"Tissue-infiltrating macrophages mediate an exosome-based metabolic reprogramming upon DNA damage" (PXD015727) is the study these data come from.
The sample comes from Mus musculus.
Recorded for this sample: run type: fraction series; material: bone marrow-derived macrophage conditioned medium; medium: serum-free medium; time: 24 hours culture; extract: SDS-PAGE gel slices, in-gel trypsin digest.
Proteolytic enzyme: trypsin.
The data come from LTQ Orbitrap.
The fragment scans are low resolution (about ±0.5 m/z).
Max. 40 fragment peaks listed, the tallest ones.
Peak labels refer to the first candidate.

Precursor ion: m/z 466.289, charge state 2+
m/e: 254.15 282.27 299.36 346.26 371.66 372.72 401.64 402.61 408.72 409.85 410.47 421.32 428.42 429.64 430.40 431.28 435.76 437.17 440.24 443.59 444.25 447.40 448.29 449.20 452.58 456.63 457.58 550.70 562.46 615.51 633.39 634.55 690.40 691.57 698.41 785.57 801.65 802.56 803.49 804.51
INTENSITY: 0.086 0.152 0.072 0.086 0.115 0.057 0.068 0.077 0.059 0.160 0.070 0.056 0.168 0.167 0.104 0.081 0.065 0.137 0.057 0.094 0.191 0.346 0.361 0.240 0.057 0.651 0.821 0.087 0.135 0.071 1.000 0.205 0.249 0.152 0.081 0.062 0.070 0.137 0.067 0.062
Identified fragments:
  633.39 y6+
  457.58 prec-H2O++
  634.55 y6+ isotope
  444.25 y4-NH3+
  409.85 y7++
  282.27 b2-NH3+
  562.46 y5+
  698.41 b6+
  299.36 b2+
  615.51 y6-H2O+
  785.57 b7+
Candidates, best first:
* LK[Carbamidomethyl]ATQVSK, about even
* [Carbamidomethyl]-LKATQVSK, about even
Neutral mass: 930.563 Da